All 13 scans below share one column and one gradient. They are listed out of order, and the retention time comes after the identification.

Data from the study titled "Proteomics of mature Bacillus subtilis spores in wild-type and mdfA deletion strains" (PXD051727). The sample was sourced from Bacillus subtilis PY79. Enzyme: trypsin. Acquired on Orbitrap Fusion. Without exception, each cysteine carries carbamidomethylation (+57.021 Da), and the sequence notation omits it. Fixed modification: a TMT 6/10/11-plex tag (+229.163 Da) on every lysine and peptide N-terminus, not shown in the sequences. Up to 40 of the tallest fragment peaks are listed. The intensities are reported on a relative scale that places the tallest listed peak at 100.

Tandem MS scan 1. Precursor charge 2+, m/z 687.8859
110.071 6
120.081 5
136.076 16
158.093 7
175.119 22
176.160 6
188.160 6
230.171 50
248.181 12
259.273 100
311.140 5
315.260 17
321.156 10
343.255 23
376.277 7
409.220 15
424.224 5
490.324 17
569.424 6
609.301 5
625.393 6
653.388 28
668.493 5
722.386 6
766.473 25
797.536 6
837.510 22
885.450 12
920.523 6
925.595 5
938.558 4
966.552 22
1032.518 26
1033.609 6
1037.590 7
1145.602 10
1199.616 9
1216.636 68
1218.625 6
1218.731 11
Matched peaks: 175.119 -> y1 +R | 409.220 -> y3 +AY | 609.301 -> y5 +AE | 722.386 -> y6 +L | 885.450 -> y7 +Y | 1032.518 -> y8 +F | 343.255 -> b1 +L | 490.324 -> b2 +F | 653.388 -> b3 +Y | 766.473 -> b4 +L | 837.510 -> b5 +A | 966.552 -> b6 +E | 1037.590 -> b7 +A | 158.093 -> y1-NH3 | 321.156 -> y2-NH3 | 315.260 -> a1 | 625.393 -> a3 | 938.558 -> a6 | 311.140 -> internal FY | 424.224 -> internal FYL | 120.081 -> Imm-F | 136.076 -> Imm-Y | 230.171 -> intact tag
Candidates:
1. LFYLAEAYR (0.99)
Apparently also in the isolation window: LILVEQIYR, 2+, precursor 688.43. Ions: 569.424 -> b3 | 668.493 -> b4 | 797.536 -> b5 | 920.523 -> y7 | 925.595 -> b6 | 1033.609 -> y8
tR = 82.8 min

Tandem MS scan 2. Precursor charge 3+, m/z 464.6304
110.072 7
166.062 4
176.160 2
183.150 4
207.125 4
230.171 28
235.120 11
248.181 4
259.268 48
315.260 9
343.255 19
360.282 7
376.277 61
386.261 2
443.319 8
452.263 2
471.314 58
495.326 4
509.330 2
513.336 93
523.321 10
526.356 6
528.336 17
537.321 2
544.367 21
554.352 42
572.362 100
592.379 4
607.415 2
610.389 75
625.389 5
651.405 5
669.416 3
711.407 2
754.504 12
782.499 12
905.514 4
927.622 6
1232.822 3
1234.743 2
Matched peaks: 376.277 -> y1 +K | 513.336 -> y2 +H | 610.389 -> y3 +P | 343.255 -> b1 +I | 471.314 -> b2 +Q | 572.362 -> b3 +T | 669.416 -> b4 +P | 782.499 -> b5 +I | 495.326 -> y2-H2O | 592.379 -> y3-H2O | 554.352 -> b3-H2O | 651.405 -> b4-H2O | 315.260 -> a1 | 443.319 -> a2 | 544.367 -> a3 | 754.504 -> a5 | 207.125 -> internal PH-CO | 235.120 -> internal PH | 110.072 -> Imm-H | 230.171 -> intact tag
Candidates:
1. IQTPIPHK (0.99)
tR = 44.2 min

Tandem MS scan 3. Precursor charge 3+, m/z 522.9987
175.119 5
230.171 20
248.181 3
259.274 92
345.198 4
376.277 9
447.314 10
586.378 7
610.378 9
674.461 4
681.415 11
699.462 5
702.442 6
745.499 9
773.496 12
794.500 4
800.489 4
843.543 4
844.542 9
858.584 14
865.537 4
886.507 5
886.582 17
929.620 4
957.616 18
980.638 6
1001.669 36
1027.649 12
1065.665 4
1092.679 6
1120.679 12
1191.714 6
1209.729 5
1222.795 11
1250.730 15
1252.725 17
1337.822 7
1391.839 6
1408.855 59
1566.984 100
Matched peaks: 376.277 -> y1 +K | 447.314 -> y2 +A | 610.378 -> y3 +Y | 681.415 -> y4 +A | 794.500 -> y5 +L | 865.537 -> y6 +A | 1222.795 -> y7 +K | 345.198 -> b1 +D | 773.496 -> b3 +KA | 886.582 -> b4 +L | 957.616 -> b5 +A | 1120.679 -> b6 +Y | 1191.714 -> b7 +A | 674.461 -> a2 | 745.499 -> a3 | 858.584 -> a4 | 929.620 -> a5 | 1092.679 -> a6 | 1566.984 -> p | 230.171 -> intact tag
Candidates:
1. DKALAYAK (0.99)
tR = 40.6 min

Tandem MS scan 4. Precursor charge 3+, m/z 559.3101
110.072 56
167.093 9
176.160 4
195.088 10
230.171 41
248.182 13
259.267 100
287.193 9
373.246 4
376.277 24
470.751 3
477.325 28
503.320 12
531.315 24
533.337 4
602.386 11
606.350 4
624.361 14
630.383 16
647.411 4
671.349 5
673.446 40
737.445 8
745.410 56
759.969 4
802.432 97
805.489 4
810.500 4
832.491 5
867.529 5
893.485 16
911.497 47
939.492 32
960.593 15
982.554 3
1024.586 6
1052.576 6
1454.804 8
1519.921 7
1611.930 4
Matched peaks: 376.277 -> y1 +K | 477.325 -> y2 +T | 624.361 -> y3 +M[Oxidation] | 737.445 -> y4 +L | 287.193 -> b1 +G | 531.315 -> b3 +PF | 630.383 -> b4 +V | 745.410 -> b5 +D | 802.432 -> b6 +G | 939.492 -> b7 +H | 1052.576 -> b8 +L | 606.350 -> y3-H2O | 673.446 -> y4-CH4SO | 810.500 -> y5-CH4SO | 867.529 -> y6-CH4SO | 982.554 -> y7-CH4SO | 503.320 -> a3 | 602.386 -> a4 | 911.497 -> a7 | 1024.586 -> a8 | 167.093 -> internal GH-CO | 195.088 -> internal GH | 110.072 -> Imm-H | 230.171 -> intact tag
Candidates:
1. GPFVDGHLM[Oxidation]TK (0.90)
tR = 47.9 min

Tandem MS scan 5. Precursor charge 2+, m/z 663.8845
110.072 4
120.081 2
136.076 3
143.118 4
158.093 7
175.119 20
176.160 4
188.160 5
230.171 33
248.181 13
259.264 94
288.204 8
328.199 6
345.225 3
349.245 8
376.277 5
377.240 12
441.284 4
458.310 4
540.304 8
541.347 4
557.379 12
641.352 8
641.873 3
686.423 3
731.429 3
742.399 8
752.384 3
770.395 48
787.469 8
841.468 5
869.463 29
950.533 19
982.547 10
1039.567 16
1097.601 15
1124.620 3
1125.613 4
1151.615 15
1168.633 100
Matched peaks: 175.119 -> y1 +R | 288.204 -> y2 +L | 345.225 -> y3 +G | 458.310 -> y4 +L | 557.379 -> y5 +V | 686.423 -> y6 +E | 787.469 -> y7 +T | 950.533 -> y8 +Y | 377.240 -> b1 +F | 540.304 -> b2 +Y | 641.352 -> b3 +T | 770.395 -> b4 +E | 869.463 -> b5 +V | 982.547 -> b6 +L | 1039.567 -> b7 +G | 158.093 -> y1-NH3 | 328.199 -> y3-NH3 | 441.284 -> y4-NH3 | 752.384 -> b4-H2O | 349.245 -> a1 | 742.399 -> a4 | 841.468 -> a5 | 120.081 -> Imm-F | 136.076 -> Imm-Y | 230.171 -> intact tag
Candidates:
1. FYTEVLGLR (0.99)
tR = 79.5 min

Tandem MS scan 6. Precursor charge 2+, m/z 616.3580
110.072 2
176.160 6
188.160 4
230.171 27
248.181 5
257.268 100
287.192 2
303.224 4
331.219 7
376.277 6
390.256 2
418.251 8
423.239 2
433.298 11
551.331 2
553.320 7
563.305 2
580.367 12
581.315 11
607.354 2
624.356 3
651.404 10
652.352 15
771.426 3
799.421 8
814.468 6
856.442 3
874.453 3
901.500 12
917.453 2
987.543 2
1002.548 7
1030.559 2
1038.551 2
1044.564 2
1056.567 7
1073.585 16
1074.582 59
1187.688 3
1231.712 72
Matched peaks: 376.277 -> y1 +K | 433.298 -> y2 +G | 580.367 -> y3 +F | 651.404 -> y4 +A | 814.468 -> y5 +Y | 901.500 -> y6 +S | 331.219 -> b1 +T | 418.251 -> b2 +S | 581.315 -> b3 +Y | 652.352 -> b4 +A | 799.421 -> b5 +F | 856.442 -> b6 +G | 563.305 -> b3-H2O | 303.224 -> a1 | 390.256 -> a2 | 553.320 -> a3 | 624.356 -> a4 | 771.426 -> a5 | 607.354 -> p-H2O^2+ | 1231.712 -> p | 230.171 -> intact tag
Candidates:
1. TSYAFGK (0.99)
tR = 43.9 min

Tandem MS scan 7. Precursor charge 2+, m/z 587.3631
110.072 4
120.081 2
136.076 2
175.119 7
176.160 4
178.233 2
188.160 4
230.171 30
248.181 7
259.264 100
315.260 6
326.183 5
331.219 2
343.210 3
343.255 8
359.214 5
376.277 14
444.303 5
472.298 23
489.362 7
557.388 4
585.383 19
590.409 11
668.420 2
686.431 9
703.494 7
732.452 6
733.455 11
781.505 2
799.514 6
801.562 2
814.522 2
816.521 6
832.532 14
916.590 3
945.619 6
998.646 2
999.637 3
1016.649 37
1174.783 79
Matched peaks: 175.119 -> y1 +R | 343.210 -> y3 +PA | 359.214 -> b1 +E | 472.298 -> b2 +L | 585.383 -> b3 +L | 732.452 -> b4 +F | 326.183 -> y3-NH3 | 331.219 -> a1 | 444.303 -> a2 | 557.388 -> a3 | 120.081 -> Imm-F | 230.171 -> intact tag
Candidates:
1. ELLFVPAR (0.99)
tR = 67.4 min

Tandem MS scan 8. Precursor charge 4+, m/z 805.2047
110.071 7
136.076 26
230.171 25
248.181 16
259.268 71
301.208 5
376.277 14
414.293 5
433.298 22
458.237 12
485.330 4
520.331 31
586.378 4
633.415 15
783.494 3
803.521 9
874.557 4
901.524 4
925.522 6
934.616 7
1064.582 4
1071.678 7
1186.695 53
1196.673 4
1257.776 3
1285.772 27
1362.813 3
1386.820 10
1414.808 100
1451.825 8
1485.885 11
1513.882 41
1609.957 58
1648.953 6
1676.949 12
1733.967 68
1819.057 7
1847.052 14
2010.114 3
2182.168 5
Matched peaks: 376.277 -> y1 +K | 433.298 -> y2 +G | 520.331 -> y3 +S | 633.415 -> y4 +I | 803.521 -> y6 +GL | 874.557 -> y7 +A | 934.616 -> b4 | 1071.678 -> b5 +H | 1186.695 -> b6 +D | 1285.772 -> b7 +V | 1414.808 -> b8 +E | 1513.882 -> b9 +V | 1676.949 -> b10 +Y | 1733.967 -> b11 +G | 1847.052 -> b12 +I | 2010.114 -> b13 +Y | 1257.776 -> a7 | 1386.820 -> a8 | 1485.885 -> a9 | 1648.953 -> a10 | 1819.057 -> a12 | 110.071 -> Imm-H | 136.076 -> Imm-Y | 230.171 -> intact tag
Candidates:
1. KAIYHDVEVYGIYNGYAGLISGK (0.98)
tR = 84.0 min

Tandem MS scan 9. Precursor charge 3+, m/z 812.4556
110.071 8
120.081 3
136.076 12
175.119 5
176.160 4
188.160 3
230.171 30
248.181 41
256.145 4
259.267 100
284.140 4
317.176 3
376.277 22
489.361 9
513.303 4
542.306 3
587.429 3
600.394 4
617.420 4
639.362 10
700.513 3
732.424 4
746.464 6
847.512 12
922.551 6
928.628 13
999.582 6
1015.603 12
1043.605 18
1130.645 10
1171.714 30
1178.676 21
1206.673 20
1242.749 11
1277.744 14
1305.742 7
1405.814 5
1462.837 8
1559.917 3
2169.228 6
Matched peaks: 376.277 -> y1 +K | 489.361 -> y2 +L | 617.420 -> y3 +Q | 746.464 -> y4 +E | 847.512 -> y5 +T | 1130.645 -> y7 +PW | 1043.605 -> b7 | 1206.673 -> b8 +Y | 1305.742 -> b9 +V | 600.394 -> y3-NH3 | 513.303 -> b7-H2O^2+ | 1178.676 -> a8 | 1277.744 -> a9 | 136.076 -> Imm-Y | 230.171 -> intact tag
Candidates:
1. DRLLQSTYVPWTEQLK (0.90)
tR = 78.5 min

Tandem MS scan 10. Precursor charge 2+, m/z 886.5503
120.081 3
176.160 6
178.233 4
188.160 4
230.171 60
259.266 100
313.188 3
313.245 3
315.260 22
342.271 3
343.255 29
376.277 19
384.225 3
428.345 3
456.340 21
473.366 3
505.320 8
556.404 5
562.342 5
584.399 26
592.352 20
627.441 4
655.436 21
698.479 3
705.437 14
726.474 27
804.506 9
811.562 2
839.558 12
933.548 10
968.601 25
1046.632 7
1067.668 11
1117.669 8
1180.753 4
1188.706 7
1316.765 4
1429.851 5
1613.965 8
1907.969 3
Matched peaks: 376.277 -> y1 +K | 505.320 -> y2 +E | 592.352 -> y3 +S | 705.437 -> y4 +I | 804.506 -> y5 +V | 933.548 -> y6 +E | 1046.632 -> y7 +I | 1117.669 -> y8 +A | 1188.706 -> y9 +A | 1316.765 -> y10 +Q | 1429.851 -> y11 +L | 343.255 -> b1 +I | 456.340 -> b2 +L | 584.399 -> b3 +Q | 655.436 -> b4 +A | 726.474 -> b5 +A | 839.558 -> b6 +I | 968.601 -> b7 +E | 1067.668 -> b8 +V | 1180.753 -> b9 +I | 315.260 -> a1 | 428.345 -> a2 | 556.404 -> a3 | 627.441 -> a4 | 698.479 -> a5 | 811.562 -> a6 | 313.188 -> internal LQA | 384.225 -> internal LQAA | 230.171 -> intact tag
Candidates:
1. ILQAAIEVISEK (0.99)
tR = 112.9 min

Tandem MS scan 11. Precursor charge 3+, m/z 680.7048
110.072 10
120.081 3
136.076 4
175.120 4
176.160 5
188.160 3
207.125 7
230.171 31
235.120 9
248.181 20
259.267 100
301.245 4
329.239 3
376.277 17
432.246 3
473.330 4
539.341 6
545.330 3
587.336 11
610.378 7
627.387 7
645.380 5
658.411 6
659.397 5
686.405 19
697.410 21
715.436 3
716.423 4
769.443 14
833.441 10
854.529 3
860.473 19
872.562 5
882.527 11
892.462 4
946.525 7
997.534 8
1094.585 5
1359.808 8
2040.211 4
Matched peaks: 376.277 -> y1 +K | 539.341 -> y2 +Y | 610.378 -> y3 +A | 697.410 -> y4 +S | 860.473 -> y5 +Y | 997.534 -> y6 +H | 1094.585 -> y7 +P | 329.239 -> b1 +V | 587.336 -> b5 | 686.405 -> b6 +V | 833.441 -> b7 +M[Oxidation] | 946.525 -> b8 +L | 769.443 -> b7-CH4SO | 882.527 -> b8-CH4SO | 301.245 -> a1 | 658.411 -> a6 | 110.072 -> Imm-H | 136.076 -> Imm-Y | 230.171 -> intact tag
Candidates:
1. VGSGGVM[Oxidation]LPHYSAYK (0.99)
tR = 56.4 min

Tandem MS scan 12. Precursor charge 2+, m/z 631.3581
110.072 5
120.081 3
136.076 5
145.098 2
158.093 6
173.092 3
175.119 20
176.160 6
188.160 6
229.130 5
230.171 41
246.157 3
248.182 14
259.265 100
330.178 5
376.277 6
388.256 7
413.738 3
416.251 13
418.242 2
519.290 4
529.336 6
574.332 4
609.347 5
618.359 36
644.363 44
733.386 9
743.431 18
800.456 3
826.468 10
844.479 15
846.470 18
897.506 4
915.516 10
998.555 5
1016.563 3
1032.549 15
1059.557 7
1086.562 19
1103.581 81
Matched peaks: 175.119 -> y1 +R | 246.157 -> y2 +A | 418.242 -> y4 +AT | 519.290 -> y5 +T | 618.359 -> y6 +V | 733.386 -> y7 +D | 846.470 -> y8 +L | 416.251 -> b1 +W | 529.336 -> b2 +L | 644.363 -> b3 +D | 743.431 -> b4 +V | 844.479 -> b5 +T | 915.516 -> b6 +A | 1016.563 -> b7 +T | 158.093 -> y1-NH3 | 229.130 -> y2-NH3 | 330.178 -> y3-NH3 | 826.468 -> b5-H2O | 897.506 -> b6-H2O | 998.555 -> b7-H2O | 388.256 -> a1 | 145.098 -> internal TA-CO | 173.092 -> internal TA | 230.171 -> intact tag
Candidates:
1. WLDVTATAR (0.99)
tR = 61.6 min

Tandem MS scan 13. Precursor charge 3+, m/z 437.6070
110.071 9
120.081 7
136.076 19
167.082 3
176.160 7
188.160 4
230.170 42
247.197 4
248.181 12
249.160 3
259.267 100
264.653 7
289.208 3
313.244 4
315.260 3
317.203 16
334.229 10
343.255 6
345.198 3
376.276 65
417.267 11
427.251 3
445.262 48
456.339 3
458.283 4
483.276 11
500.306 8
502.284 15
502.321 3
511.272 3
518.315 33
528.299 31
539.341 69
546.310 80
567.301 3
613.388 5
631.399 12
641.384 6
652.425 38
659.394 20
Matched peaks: 376.276 -> y1 +K | 539.341 -> y2 +Y | 652.425 -> y3 +L | 317.203 -> b1 +S | 445.262 -> b2 +Q | 546.310 -> b3 +T | 659.394 -> b4 +I | 427.251 -> b2-H2O | 528.299 -> b3-H2O | 641.384 -> b4-H2O | 289.208 -> a1 | 417.267 -> a2 | 518.315 -> a3 | 631.399 -> a4 | 136.076 -> Imm-Y | 230.170 -> intact tag
Candidates:
1. SQTILYK (0.99)
tR = 46.0 min